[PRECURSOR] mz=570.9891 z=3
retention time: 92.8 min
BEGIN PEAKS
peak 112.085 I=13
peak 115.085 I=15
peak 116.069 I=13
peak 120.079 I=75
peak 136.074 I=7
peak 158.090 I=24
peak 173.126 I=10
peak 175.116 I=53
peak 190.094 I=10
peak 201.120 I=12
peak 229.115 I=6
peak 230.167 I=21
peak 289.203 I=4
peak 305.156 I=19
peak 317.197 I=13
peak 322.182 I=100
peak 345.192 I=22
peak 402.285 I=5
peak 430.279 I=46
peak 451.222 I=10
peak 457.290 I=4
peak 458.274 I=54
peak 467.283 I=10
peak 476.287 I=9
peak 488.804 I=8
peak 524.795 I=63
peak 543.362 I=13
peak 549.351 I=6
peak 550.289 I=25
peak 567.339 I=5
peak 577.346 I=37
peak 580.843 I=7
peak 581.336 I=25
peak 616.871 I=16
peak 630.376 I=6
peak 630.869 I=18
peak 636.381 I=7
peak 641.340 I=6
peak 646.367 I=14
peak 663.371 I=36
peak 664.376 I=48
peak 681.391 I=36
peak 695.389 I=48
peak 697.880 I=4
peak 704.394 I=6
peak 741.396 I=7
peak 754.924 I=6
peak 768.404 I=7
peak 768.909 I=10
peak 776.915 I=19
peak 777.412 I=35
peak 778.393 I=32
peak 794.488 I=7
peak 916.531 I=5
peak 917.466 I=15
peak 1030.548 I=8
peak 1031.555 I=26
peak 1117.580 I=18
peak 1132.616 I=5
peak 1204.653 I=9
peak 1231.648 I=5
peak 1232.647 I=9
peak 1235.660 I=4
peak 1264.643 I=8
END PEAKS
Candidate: [TMT6plex]-SLFSLRDIVEFR
Certainty: 0.99
Alternatives: none
Chemical formula: C76[13C]4H128N19[15N]O21
Theoretical neutral mass: 1709.9667 Da
Backbone bonds with an ion: 10 of 11
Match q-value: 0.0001
From protein: Complement component receptor 1-like protein (Cr1l, Q64735)
Species: Mus musculus
Order not shown by the fragments: L5-R6
Interpreted peaks:
BEGIN PEAKS
peak 112.085 I=13 = immonium R-NH3
peak 115.085 I=15 = n/a
peak 116.069 I=13 = n/a
peak 120.079 I=75 = immonium F
peak 136.074 I=7 = n/a
peak 158.090 I=24 = y1-NH3
peak 173.126 I=10 = internal SL-CO
peak 175.116 I=53 = y1
peak 190.094 I=10 = n/a
peak 201.120 I=12 = internal SL
peak 229.115 I=6 = internal DI
peak 230.167 I=21 = whole tag
peak 289.203 I=4 = a1
peak 305.156 I=19 = y2-NH3
peak 317.197 I=13 = b1
peak 322.182 I=100 = y2
peak 345.192 I=22 = n/a
peak 402.285 I=5 = a2
peak 430.279 I=46 = b2
peak 451.222 I=10 = y3
peak 457.290 I=4 = n/a
peak 458.274 I=54 = b6-H2O(2+)
peak 467.283 I=10 = b6(2+)
peak 476.287 I=9 = n/a
peak 488.804 I=8 = n/a
peak 524.795 I=63 = b7(2+)
peak 543.362 I=13 = n/a
peak 549.351 I=6 = a3
peak 550.289 I=25 = y4
peak 567.339 I=5 = n/a
peak 577.346 I=37 = b3
peak 580.843 I=7 = n/a
peak 581.336 I=25 = b8(2+)
peak 616.871 I=16 = n/a
peak 630.376 I=6 = n/a
peak 630.869 I=18 = b9(2+)
peak 636.381 I=7 = a4
peak 641.340 I=6 = y10(2+)
peak 646.367 I=14 = b4-H2O
peak 663.371 I=36 = y5
peak 664.376 I=48 = b4
peak 681.391 I=36 = n/a
peak 695.389 I=48 = b10(2+)
peak 697.880 I=4 = y11(2+)
peak 704.394 I=6 = n/a
peak 741.396 I=7 = n/a
peak 754.924 I=6 = n/a
peak 768.404 I=7 = n/a
peak 768.909 I=10 = n/a
peak 776.915 I=19 = n/a
peak 777.412 I=35 = n/a
peak 778.393 I=32 = y6
peak 794.488 I=7 = n/a
peak 916.531 I=5 = b6-NH3
peak 917.466 I=15 = y7-NH3
peak 1030.548 I=8 = y8-NH3
peak 1031.555 I=26 = b7-NH3
peak 1117.580 I=18 = y9-NH3
peak 1132.616 I=5 = n/a
peak 1204.653 I=9 = n/a
peak 1231.648 I=5 = n/a
peak 1232.647 I=9 = n/a
peak 1235.660 I=4 = n/a
peak 1264.643 I=8 = y10-NH3
END PEAKS

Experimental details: Sampled organism(s): Mus musculus. Experimental condition: run type: fraction series; material: striatum; mixed conditions: vehicle + L-dopa and sitagliptin + L-dopa; fraction: fraction 01. Digestion enzyme: trypsin. The measurements used Orbitrap Exploris 240 as the mass spectrometer and HCD for fragmentation.